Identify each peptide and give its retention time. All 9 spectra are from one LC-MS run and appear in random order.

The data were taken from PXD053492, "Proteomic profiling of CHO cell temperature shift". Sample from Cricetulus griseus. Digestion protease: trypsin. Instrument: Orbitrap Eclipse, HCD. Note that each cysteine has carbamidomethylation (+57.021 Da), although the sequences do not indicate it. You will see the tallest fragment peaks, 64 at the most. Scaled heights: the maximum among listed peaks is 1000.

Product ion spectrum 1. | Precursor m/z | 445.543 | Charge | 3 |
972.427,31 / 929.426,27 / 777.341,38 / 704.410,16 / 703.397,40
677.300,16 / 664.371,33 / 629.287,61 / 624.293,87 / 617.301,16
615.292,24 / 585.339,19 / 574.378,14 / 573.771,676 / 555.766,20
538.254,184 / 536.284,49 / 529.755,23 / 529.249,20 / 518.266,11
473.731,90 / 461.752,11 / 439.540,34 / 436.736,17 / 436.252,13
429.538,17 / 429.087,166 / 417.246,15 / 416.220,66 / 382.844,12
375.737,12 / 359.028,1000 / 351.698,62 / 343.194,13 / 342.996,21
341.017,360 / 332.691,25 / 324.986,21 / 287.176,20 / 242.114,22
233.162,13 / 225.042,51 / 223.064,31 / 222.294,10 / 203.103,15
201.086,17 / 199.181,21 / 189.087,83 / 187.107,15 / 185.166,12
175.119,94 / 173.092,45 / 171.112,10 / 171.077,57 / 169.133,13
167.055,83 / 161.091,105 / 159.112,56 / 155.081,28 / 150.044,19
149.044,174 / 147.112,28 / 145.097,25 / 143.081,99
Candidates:
1) STAEDEERLER (99%)
Assigned peaks: y9^2 573.771, y8^2 538.254, a2 161.091, y1 175.119, y7^2 473.731, y10^2 624.293, b2 189.087, y6^2 416.220, y5^2 351.698, b2-H2O 171.077, precursor-H2O^3 439.540, y7-NH3 929.426, y10-H2O^2 615.292, y8-H2O^2 M+1 529.755, b3-H2O 242.114, y8-H2O^2 529.249, y4^2 287.176, y3 417.246
Elution time: 26.9 minutes

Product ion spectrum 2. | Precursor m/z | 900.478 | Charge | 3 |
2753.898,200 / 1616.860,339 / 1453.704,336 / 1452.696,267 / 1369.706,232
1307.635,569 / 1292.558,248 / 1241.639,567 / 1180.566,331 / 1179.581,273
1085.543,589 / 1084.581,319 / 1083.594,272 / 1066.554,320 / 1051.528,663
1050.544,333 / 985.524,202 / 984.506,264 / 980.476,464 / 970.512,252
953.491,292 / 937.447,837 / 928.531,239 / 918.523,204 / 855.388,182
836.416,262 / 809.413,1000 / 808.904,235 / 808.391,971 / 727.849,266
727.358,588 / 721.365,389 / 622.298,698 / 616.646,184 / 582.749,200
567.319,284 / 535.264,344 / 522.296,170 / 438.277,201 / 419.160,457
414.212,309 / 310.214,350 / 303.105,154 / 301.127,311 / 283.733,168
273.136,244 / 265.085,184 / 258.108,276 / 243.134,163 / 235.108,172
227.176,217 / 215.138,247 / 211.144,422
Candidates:
1) NWINETILVPLVQEIESVSTQMR (90%)
Assigned peaks: y7 808.391, y8 937.447, y5 622.298, y11 1307.635, y6 721.365, internal LVP 310.214, y4 535.264, y14 1616.860, y9 1050.544, b9-NH3 1066.554, b2 301.127, b3 414.212, y10 1179.581, b9 1083.594, b8 984.506, a2 273.136, y14^2 808.904
Elution time: 144.2 minutes

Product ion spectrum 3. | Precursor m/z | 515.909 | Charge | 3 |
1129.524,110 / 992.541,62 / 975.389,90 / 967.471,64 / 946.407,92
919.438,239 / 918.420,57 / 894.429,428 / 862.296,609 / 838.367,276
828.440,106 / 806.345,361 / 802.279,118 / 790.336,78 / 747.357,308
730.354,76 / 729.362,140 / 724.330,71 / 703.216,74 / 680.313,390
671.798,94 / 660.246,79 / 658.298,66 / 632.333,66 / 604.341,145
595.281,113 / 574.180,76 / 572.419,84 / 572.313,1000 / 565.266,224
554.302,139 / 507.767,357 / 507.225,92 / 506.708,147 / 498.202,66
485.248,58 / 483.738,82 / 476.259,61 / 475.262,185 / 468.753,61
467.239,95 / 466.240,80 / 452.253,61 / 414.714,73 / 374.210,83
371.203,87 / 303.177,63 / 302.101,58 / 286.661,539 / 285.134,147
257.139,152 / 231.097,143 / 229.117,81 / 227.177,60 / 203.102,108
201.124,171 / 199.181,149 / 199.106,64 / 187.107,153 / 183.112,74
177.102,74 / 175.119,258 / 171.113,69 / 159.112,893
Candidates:
1) SVTEYKNEEYQR (99%)
Assigned peaks: a2 159.112, y10^2 680.313, y6 838.367, y1 175.119, y8^2 565.266, b2 187.107, y4 595.281, y8 1129.524, y10-NH3^2 671.798, y7^2 483.738, y3 466.240, y5 724.330, y2 303.177
Probably mixed in: AKDDDDSDIPTAQR, 3+, precursor 516.23. Ions: y4 475.262, y5 572.313, b6 660.246, b9 975.389
Elution time: 30.4 minutes

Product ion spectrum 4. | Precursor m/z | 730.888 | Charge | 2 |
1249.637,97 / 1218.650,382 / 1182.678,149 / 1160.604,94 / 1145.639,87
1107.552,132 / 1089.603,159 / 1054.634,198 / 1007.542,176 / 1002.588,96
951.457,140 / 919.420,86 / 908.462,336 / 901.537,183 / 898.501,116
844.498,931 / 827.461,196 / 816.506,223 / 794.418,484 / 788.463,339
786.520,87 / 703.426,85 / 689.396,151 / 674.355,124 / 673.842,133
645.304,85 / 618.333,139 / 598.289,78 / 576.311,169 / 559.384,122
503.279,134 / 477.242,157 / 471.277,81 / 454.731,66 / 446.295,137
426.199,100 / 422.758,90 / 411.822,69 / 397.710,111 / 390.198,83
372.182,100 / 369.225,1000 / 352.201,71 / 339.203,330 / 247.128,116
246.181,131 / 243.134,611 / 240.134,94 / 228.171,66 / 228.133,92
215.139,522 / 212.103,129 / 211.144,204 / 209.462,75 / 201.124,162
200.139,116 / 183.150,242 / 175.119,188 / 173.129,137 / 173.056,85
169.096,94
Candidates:
1) LEESTDNILSIVK (90%)
Assigned peaks: b2 243.134, a2 215.139, y11 1218.650, y8 901.537, y10 1089.603, y4 446.295, y2 246.181, y12^2 674.355, y5 559.384, b3 372.182, y9 1002.588, y7 786.520, y2-H2O 228.171
Probably mixed in: RGQIYILPIQVNPVNDPPR, 3+, precursor 730.41. Ions: y1 175.119, y3 369.225, b5 618.333, y7 794.418, y8 908.462
Elution time: 92.7 minutes

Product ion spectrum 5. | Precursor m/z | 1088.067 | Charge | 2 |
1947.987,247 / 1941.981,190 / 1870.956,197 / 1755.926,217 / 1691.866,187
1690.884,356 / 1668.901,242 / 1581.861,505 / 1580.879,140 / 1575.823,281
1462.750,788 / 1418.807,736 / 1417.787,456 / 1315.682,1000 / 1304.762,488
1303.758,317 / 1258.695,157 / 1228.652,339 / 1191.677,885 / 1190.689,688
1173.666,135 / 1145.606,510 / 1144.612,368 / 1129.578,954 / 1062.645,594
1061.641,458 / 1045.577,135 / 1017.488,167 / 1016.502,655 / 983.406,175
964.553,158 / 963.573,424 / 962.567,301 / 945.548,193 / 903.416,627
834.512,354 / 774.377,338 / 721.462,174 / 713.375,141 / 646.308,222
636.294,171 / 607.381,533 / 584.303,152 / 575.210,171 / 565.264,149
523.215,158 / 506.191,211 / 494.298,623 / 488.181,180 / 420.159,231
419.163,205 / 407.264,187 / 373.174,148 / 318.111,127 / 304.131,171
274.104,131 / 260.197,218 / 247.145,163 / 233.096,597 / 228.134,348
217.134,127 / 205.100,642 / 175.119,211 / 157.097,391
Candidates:
1) VQSGLDLFSVLLEQNDLER (99%)
Assigned peaks: y11 1315.682, y9 1129.578, y12 1462.750, y8 1016.502, y7 903.416, y14 1690.884, b2 228.134, y10 1228.652, y6 774.377, y13 1575.823, y17 1947.987, y5 646.308, y1 175.119, internal SGLD 373.174, b7 713.375
Probably mixed in: TMADSSYNLEVQNILSFLK, 2+, precursor 1087.04. Ions: b2 233.096, y2 260.197, b3 304.131, y3 407.264, y4 494.298, b5 506.191, y5 607.381, y7 834.512, y8 962.567, b9 983.406, y11 1303.758
Elution time: 135.6 minutes

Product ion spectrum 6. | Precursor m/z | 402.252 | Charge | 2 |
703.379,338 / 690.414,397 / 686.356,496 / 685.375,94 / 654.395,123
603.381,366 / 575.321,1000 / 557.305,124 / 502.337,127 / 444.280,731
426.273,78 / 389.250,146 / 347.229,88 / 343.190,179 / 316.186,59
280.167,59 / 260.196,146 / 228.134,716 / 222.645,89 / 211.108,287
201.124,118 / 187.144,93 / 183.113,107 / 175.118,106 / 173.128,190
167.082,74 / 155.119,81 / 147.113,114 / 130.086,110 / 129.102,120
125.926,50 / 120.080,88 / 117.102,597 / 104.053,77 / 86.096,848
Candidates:
1) LSTLTLR (95%)
Assigned peaks: imm L/I 86.096, y6 690.414, y5 603.381, a2 173.128, y3 389.250, y4 502.337, b2 201.124, b2-H2O 183.113, y1 175.118, internal TLT 316.186
Elution time: 53.7 minutes

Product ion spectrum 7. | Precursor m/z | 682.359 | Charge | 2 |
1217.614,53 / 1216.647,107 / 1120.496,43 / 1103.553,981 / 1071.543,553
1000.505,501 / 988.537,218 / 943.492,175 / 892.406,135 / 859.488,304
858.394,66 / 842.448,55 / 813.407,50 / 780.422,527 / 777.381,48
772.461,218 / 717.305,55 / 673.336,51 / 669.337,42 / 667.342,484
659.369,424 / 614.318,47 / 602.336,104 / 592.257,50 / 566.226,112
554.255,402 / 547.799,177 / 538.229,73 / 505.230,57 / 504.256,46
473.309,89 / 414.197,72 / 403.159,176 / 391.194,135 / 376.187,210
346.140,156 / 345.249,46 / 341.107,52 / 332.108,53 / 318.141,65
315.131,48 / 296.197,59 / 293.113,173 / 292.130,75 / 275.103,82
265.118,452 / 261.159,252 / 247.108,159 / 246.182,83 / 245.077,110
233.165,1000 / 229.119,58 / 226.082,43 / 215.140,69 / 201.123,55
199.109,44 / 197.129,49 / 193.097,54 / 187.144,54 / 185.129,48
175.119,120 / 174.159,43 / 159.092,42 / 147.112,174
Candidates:
1) FLDESLGEQVVK (99%)
Assigned peaks: a2 233.165, y10 1103.553, y6 659.369, y8 859.488, b2 261.159, y7 772.461, y9 988.537, b3 376.187, y1 147.112, internal DE 245.077, y11 1216.647, y4 473.309, y2 246.182, internal GEQV 414.197, internal LD 229.119, b4 505.230, internal SL 201.123, y8-NH3 842.448, internal DES 332.108, b11 1217.614, b5 592.257, internal GEQ 315.131, y3 345.249
Elution time: 79.6 minutes

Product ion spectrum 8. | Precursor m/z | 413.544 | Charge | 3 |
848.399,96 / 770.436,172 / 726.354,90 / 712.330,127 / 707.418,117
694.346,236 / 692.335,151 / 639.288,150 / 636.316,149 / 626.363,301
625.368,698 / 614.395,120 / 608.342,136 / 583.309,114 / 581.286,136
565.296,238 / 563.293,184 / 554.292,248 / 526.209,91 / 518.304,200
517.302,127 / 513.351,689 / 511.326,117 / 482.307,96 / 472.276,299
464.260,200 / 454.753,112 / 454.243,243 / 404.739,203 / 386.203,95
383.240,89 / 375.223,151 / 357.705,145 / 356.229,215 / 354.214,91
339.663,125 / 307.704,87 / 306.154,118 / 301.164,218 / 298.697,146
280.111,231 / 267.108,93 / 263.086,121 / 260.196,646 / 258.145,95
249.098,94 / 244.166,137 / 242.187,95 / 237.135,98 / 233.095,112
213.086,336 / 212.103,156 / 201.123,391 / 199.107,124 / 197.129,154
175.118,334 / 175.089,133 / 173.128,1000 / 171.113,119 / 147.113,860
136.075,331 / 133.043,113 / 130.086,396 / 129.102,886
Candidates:
1) MAEHGLQPDIK (99%)
Assigned peaks: y1-H2O 129.102, y1 147.113, y2 260.196, y1-NH3 130.086, y4 472.276, y10^2 554.292, y7 770.436, y3 375.223, b6 639.288, a2 175.089, y5-NH3 583.309, y2-H2O 242.187, b5 526.209
Elution time: 39.4 minutes

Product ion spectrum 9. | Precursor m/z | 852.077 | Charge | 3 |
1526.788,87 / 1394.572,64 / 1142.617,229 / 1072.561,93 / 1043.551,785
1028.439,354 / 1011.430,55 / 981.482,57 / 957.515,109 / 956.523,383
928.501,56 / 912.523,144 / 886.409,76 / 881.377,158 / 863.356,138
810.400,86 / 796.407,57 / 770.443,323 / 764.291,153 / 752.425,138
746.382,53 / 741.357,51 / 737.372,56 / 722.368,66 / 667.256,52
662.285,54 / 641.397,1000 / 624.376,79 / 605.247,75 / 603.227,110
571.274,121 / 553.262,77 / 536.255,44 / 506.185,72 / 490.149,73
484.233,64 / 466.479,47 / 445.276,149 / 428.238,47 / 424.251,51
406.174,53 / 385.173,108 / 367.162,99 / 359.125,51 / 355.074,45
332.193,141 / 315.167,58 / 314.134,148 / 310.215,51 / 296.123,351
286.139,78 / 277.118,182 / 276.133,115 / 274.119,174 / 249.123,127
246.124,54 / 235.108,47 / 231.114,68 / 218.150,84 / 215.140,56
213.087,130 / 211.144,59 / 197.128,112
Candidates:
1) EFFQDDVFPDTAVSWEPVLNAK (99%)
Assigned peaks: y6 641.397, y9 1043.551, y8 956.523, b8 1028.439, internal PDT-H2O 296.123, y7 770.443, y10 1142.617, b2 277.118, internal SW 274.119, b7 881.377, b6-H2O 764.291, y4 445.276, internal PDT 314.134, y3 332.193, y7-H2O 752.425, b7-H2O 863.356, internal PD 213.087, a2 249.123, internal PDTAVS 571.274, internal FQ 276.133, internal PV 197.128, internal PDTA 385.173, y14 1526.788, y2 218.150, y6-NH3 624.376, internal FQDD 506.185, y3-NH3 315.167, internal SW-CO 246.124, b3-H2O 406.174, internal PVL 310.215
Elution time: 132.2 minutes